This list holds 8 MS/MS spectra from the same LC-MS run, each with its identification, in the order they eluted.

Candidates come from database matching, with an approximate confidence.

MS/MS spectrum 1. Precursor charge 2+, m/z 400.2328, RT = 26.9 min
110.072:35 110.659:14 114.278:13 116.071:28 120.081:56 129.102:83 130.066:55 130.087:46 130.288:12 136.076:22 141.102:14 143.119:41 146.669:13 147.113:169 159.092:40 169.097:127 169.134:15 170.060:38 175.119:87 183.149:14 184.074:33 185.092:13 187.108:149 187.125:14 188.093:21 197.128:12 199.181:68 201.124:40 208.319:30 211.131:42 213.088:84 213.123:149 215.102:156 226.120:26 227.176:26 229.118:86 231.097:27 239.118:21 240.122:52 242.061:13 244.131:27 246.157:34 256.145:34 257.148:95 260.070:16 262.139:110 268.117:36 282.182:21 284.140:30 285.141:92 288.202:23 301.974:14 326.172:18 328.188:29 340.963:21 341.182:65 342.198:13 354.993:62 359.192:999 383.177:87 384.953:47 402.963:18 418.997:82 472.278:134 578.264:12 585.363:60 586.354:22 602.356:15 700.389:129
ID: VDIIPDK (very high)
Modified residues: none; Formula: C36H62N8O12; Backbone bonds with an ion: 6 of 6; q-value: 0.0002; Neutral mass: 798.451 Da
Matched peaks: y1 = 147.113 | y2 = 262.139 | y3 = 359.192 | y4 = 472.278 | y5 = 585.363 | y6 = 700.389 | b2 = 215.102 | b3 = 328.188 | y1-H2O = 129.102 | y1-NH3 = 130.087 | y2-H2O = 244.131 | y3-H2O = 341.182 | a2 = 187.108 | PD-CO internal = 185.092 | II-CO internal = 199.181 | DI-CO internal = 201.124 | PD internal = 213.088 | II internal = 227.176 | DI internal = 229.118 | IPD internal = 326.172

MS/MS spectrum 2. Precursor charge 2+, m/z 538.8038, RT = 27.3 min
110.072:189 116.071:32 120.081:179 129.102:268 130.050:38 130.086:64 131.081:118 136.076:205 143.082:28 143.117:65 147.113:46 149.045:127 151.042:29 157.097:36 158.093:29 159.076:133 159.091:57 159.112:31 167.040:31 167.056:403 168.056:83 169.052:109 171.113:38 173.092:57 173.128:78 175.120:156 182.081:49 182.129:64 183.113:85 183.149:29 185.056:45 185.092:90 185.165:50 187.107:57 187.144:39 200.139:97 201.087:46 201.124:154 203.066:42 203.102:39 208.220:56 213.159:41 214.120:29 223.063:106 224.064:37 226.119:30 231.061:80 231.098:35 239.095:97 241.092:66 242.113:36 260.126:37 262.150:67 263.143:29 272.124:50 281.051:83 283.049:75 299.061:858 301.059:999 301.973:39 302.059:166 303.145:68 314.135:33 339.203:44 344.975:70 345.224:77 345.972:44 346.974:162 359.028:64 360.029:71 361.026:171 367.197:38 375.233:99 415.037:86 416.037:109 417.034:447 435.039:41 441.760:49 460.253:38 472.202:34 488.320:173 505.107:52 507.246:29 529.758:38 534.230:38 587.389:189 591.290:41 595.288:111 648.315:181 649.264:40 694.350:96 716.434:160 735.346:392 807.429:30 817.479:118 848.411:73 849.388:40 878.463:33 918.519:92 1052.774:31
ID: SATTEVLLSR (high)
Modified residues: none; Formula: C45H81N13O17; Backbone bonds with an ion: 8 of 9; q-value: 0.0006; Neutral mass: 1075.593 Da
Matched peaks: y1 = 175.120 | y2 = 262.150 | y3 = 375.233 | y4 = 488.320 | y5 = 587.389 | y6 = 716.434 | y7 = 817.479 | y8 = 918.519 | b2 = 159.076 | b3 = 260.126 | y1-NH3 = 158.093 | b3-H2O = 242.113 | b5-H2O = 472.202 | a2 = 131.081
Probable second peptide in the scan: DDLSGMDVAR (2+, m/z 539.75): b2 = 231.061 | y3 = 345.224 | y4 = 460.253 | y5 = 591.290 | y6 = 648.315 | y7 = 735.346

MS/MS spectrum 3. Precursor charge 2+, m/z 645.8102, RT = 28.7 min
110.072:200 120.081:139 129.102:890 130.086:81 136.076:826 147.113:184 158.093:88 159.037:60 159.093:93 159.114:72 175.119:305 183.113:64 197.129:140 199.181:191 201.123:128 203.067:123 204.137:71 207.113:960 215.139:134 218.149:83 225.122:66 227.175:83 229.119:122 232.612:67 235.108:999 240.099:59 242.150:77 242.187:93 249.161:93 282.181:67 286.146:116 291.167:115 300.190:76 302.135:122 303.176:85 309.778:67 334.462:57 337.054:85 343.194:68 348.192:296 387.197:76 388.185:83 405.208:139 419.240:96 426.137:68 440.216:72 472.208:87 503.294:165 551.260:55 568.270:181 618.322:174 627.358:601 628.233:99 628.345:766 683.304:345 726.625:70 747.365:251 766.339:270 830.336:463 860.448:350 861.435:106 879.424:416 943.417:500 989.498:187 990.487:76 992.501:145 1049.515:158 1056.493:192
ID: AYILM[+15.9949]DYNSGK (very high)
Modified residues: oxidation on M5; Formula: C57H87N13O19S; Backbone bonds with an ion: 9 of 10; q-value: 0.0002; Neutral mass: 1289.606 Da
Matched peaks: y1 = 147.113 | y2 = 204.137 | y3 = 291.167 | y4 = 405.208 | y5 = 568.270 | y6 = 683.304 | y7 = 830.336 | y8 = 943.417 | y8^2+ = 472.208 | y9 = 1056.493 | b2 = 235.108 | b3 = 348.192 | y1-H2O = 129.102 | y1-NH3 = 130.086 | y4-H2O = 387.197 | y4-NH3 = 388.185 | y7-CH4SO = 766.339 | y8-CH4SO = 879.424 | y8-CH4SO^2+ = 440.216 | y9-CH4SO = 992.501 | a2 = 207.113 | IL-CO internal = 199.181 | IL internal = 227.175 | immonium Y = 136.076

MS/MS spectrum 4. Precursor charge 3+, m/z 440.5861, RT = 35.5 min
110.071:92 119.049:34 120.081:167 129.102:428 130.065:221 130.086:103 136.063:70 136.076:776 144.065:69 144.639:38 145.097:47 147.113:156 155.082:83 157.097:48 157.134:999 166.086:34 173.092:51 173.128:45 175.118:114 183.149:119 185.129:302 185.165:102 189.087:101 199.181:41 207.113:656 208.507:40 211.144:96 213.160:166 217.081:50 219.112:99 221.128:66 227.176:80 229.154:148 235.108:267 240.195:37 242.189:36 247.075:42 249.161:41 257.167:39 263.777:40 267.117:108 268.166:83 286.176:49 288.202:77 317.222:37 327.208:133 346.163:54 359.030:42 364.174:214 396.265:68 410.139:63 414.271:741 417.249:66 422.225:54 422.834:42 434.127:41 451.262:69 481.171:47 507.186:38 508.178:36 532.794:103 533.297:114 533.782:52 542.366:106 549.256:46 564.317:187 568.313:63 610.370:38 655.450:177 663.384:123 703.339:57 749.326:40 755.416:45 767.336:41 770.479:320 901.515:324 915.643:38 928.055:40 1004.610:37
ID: ALAYMDLKPGIK (very high)
Modified residues: none; Formula: C61H102N14O16S; Backbone bonds with an ion: 9 of 11; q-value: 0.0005; Neutral mass: 1318.736 Da
Matched peaks: y1 = 147.113 | y3 = 317.222 | y4 = 414.271 | y5 = 542.366 | y6 = 655.450 | y7 = 770.479 | y8 = 901.515 | y8^2+ = 451.262 | y9^2+ = 532.794 | y10^2+ = 568.313 | b2 = 185.129 | y1-H2O = 129.102 | y1-NH3 = 130.086 | y2-H2O = 242.189 | a2 = 157.134 | PG internal = 155.082 | AY-CO internal = 207.113 | AY internal = 235.108 | MD internal = 247.075 | PGI internal = 268.166 | YMD internal = 410.139 | immonium Y = 136.076 | y9^2+ isotope = 533.297

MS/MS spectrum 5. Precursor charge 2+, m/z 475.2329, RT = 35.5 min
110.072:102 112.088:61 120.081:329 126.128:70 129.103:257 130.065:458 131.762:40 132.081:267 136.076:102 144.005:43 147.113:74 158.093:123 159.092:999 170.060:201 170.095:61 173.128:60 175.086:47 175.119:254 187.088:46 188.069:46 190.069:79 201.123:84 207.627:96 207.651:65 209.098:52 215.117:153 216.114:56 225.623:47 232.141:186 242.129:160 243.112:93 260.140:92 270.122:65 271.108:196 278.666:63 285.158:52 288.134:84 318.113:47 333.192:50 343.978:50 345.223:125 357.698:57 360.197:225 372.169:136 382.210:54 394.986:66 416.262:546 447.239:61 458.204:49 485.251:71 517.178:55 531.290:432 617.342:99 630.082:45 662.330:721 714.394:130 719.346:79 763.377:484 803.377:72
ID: WTMDALGR (very high)
Modified residues: none; Formula: C41H64N12O12S; Backbone bonds with an ion: 7 of 7; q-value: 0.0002; Neutral mass: 948.451 Da
Matched peaks: y1 = 175.119 | y2 = 232.141 | y3 = 345.223 | y4 = 416.262 | y5 = 531.290 | y6 = 662.330 | y7 = 763.377 | b2 = 288.134 | y1-NH3 = 158.093 | y2-NH3 = 215.117 | b2-H2O = 270.122 | a2 = 260.140 | MDA internal = 318.113 | immonium R-NH3 = 112.088 | immonium W = 159.092

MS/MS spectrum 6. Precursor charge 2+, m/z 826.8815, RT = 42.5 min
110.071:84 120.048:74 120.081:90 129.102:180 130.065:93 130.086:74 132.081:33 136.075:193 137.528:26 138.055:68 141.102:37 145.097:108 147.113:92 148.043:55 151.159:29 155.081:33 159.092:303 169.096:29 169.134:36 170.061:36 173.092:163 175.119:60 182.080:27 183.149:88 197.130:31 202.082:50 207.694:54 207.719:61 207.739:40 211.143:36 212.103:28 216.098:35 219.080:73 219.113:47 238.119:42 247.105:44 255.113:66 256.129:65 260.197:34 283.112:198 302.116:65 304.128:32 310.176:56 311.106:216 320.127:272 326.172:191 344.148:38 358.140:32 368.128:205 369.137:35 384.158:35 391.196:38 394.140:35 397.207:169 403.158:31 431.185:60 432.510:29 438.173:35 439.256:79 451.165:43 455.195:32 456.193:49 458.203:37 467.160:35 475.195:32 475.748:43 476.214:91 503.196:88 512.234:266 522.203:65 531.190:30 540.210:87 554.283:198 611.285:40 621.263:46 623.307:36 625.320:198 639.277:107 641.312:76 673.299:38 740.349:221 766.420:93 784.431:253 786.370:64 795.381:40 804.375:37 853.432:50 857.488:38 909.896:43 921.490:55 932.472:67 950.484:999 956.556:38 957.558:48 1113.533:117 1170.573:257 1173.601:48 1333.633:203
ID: TAM[+15.9949]YGYPIDIDSYK (very high)
Modified residues: oxidation on M3; Formula: C75H109N15O25S; Backbone bonds with an ion: 12 of 13; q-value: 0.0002; Neutral mass: 1651.748 Da
Matched peaks: y1 = 147.113 | y2 = 310.176 | y3 = 397.207 | y4 = 512.234 | y5 = 625.320 | y6 = 740.349 | y7 = 853.432 | y8 = 950.484 | y8^2+ = 475.748 | y10 = 1170.573 | y11 = 1333.633 | b2 = 173.092 | b3 = 320.127 | b5 = 540.210 | y1-H2O = 129.102 | y1-NH3 = 130.086 | y8-H2O = 932.472 | b2-H2O = 155.081 | b3-CH4SO = 256.129 | b3-H2O = 302.116 | b5-CH4SO = 476.214 | b5-H2O = 522.203 | b6-CH4SO = 639.277 | a2 = 145.097 | PI-CO internal = 183.149 | PI internal = 211.143 | AM[+15.9949] internal = 219.080 | M[+15.9949]Y-CO internal = 283.112 | M[+15.9949]Y internal = 311.106 | PID internal = 326.172 | DID internal = 344.148 | M[+15.9949]YG internal = 368.128 | YGY internal = 384.158 | PIDI internal = 439.256 | M[+15.9949]YGY internal = 531.190 | PIDID internal = 554.283 | PIDIDS internal = 641.312 | immonium Y = 136.075

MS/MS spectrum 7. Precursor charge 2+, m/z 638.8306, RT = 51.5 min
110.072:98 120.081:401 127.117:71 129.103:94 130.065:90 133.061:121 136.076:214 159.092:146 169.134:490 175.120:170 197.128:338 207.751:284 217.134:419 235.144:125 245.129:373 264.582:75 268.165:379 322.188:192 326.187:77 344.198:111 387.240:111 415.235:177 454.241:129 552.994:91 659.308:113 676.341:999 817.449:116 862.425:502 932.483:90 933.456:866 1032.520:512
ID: FPVAWPQEFR (very high)
Modified residues: none; Formula: C63H85N15O14; Backbone bonds with an ion: 6 of 9; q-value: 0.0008; Neutral mass: 1275.647 Da
Matched peaks: y1 = 175.120 | y2 = 322.188 | y5 = 676.341 | y6 = 862.425 | y7 = 933.456 | y8 = 1032.520 | b2 = 245.129 | b3 = 344.198 | b4 = 415.235 | y5-NH3 = 659.308 | b3-H2O = 326.187 | a2 = 217.134 | a4 = 387.240 | PV-CO internal = 169.134 | PV internal = 197.128 | PVA internal = 268.165 | immonium F = 120.081 | immonium W = 159.092

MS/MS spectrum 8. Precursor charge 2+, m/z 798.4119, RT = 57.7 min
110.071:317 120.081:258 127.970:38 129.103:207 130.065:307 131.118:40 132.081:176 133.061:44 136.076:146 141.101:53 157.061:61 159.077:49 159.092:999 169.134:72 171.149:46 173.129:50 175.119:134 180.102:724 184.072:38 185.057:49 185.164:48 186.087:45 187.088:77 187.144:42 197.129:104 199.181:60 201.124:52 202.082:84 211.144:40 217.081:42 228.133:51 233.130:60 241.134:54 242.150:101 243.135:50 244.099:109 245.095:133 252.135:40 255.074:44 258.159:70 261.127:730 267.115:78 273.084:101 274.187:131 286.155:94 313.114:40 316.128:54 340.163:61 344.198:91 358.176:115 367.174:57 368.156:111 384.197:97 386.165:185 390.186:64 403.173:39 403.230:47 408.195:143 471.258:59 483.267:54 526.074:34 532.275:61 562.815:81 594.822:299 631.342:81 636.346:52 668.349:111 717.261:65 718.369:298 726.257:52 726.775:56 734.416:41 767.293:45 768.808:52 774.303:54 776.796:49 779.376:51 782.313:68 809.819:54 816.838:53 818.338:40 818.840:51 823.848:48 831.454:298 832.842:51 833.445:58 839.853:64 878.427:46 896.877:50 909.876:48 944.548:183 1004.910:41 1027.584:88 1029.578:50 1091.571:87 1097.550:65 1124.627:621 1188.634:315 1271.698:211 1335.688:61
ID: IM[+15.9949]FPM[+15.9949]IISVEEVR (very high)
Modified residues: oxidation on M2 and oxidation on M5; Formula: C71H118N16O21S2; Backbone bonds with an ion: 11 of 12; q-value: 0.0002; Neutral mass: 1594.809 Da
Matched peaks: y1 = 175.119 | y2 = 274.187 | y3 = 403.230 | y4 = 532.275 | y5 = 631.342 | y6 = 718.369 | y7 = 831.454 | y8 = 944.548 | y9 = 1091.571 | y10 = 1188.634 | y10^2+ = 594.822 | y11 = 1335.688 | y11^2+ = 668.349 | b2 = 261.127 | b3 = 408.195 | y9-CH4SO = 1027.584 | y10-CH4SO = 1124.627 | y10-CH4SO^2+ = 562.815 | y11-CH4SO = 1271.698 | b2-CH4SO = 197.129 | b3-CH4SO = 344.198 | b3-H2O = 390.186 | a2 = 233.130 | PM[+15.9949]I internal = 358.176 | immonium F = 120.081

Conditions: The proteins were cleaved with trypsin. The peptide ions were fragmented by HCD; the mass spectrometer was Q Exactive.